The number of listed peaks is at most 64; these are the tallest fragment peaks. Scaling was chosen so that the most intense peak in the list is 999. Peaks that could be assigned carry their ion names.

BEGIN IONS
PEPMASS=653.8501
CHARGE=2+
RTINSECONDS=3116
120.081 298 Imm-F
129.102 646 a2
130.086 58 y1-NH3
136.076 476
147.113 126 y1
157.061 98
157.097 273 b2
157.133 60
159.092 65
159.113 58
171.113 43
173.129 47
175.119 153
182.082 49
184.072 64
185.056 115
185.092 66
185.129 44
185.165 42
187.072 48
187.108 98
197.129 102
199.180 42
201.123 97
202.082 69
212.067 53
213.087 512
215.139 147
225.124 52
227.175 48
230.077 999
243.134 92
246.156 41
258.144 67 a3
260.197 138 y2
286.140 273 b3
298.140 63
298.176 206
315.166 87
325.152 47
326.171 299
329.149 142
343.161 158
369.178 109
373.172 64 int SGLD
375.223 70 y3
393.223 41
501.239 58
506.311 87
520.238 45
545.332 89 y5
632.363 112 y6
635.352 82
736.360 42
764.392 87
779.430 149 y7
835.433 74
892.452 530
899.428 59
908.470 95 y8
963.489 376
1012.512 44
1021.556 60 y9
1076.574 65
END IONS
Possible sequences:
* GVELEFSGLDIK (prob. 99%)
Formula: C59H95N13O20
Theoretical neutral mass: 1305.6816 Da
Matched intensity: 28%
Backbone bonds with an ion: 9 of 11
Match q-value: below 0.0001
Protein: Transmembrane 9 superfamily member 3 (Tm9sf3, Q9ET30)
Residues: 84-95
Protein's organism: Mus musculus
Observed mass: 1305.686 Da
Specificity: one end was not made by the enzyme
Residues whose order the peaks leave open: G1-V2, G8-L9

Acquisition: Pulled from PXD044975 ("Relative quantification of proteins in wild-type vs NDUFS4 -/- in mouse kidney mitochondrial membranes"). The sample was prepared from Mus musculus. The digesting enzyme was trypsin. Note that the data were acquired on Q Exactive HF with HCD fragmentation.